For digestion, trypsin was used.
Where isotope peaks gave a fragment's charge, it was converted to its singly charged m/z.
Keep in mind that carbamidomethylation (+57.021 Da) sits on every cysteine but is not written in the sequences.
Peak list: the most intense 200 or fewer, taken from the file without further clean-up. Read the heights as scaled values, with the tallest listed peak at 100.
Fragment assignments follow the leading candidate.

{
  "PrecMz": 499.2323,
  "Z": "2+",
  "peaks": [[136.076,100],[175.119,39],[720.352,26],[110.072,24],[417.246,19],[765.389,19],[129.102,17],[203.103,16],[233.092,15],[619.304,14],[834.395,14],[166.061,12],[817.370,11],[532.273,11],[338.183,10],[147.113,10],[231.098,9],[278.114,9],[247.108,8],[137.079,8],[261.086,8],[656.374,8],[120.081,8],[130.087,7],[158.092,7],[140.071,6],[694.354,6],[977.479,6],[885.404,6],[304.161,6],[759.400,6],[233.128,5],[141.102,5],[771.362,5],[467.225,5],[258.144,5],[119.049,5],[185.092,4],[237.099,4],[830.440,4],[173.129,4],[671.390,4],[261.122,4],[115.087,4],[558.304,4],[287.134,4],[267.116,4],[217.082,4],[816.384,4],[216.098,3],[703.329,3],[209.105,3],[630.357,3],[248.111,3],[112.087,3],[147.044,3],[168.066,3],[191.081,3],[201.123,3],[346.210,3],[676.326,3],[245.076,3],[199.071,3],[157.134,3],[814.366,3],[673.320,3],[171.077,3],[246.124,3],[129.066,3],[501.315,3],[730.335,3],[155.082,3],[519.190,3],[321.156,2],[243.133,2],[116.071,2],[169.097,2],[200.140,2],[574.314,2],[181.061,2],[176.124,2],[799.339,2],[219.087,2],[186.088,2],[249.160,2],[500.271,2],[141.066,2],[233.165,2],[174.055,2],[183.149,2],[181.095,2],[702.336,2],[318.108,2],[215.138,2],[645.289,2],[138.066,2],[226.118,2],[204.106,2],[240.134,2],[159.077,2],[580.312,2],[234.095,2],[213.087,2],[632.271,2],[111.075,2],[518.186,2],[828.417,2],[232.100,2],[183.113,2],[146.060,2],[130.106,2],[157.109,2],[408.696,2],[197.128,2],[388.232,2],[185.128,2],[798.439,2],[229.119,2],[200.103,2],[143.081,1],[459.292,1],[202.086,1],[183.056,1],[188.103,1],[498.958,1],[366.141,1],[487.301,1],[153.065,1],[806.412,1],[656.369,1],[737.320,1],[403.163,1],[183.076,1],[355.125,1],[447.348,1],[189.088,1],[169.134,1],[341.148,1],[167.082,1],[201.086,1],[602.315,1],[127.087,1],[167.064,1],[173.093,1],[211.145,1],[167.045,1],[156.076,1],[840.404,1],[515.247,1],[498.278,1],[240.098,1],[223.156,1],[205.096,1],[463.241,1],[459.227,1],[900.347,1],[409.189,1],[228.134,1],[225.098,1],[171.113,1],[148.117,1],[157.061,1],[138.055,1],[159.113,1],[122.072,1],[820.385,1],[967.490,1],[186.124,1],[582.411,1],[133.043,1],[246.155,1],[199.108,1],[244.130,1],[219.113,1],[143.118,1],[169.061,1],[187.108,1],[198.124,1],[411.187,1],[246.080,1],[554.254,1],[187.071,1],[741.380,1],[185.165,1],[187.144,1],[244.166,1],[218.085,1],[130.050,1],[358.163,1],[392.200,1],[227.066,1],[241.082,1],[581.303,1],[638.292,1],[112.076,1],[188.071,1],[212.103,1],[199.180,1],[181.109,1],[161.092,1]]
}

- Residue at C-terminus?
  R, that is, arginine.

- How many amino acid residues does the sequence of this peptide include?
  8 residues.

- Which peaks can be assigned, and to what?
  175.119 (y1 +R) | 304.161 (y2 +E) | 417.246 (y3 +I) | 532.273 (y4 +D) | 619.304 (y5 +S) | 720.352 (y6 +T) | 834.395 (y7 +N) | 278.114 (b2 +YN) | 157.109 (y1-18) | 158.092 (y1-17) | 287.134 (y2-17) | 515.247 (y4-17) | 702.336 (y6-18) | 703.329 (y6-17) | 816.384 (y7-18) | 817.370 (y7-17) | 408.696 (y7-18^2) | 409.189 (y7-17^2) | 261.086 (b2-17) | 161.092 (int TS-28) | 171.077 (int TS-18) | 188.103 (int NT-28) | 189.088 (int TS) | 201.123 (int DI-28) | 215.138 (int IE-28) | 216.098 (int NT) | 229.119 (int DI) | 243.133 (int IE) | 358.163 (int DIE) | 112.087 (imm(R-17)) | 136.076 (imm(Y)) | 137.079 (imm(Y)+i) | 176.124 (y1+i)

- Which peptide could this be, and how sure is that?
    YNTSDIER	very high

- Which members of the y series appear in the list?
  y1, y2, y3, y4, y5, y6 and y7.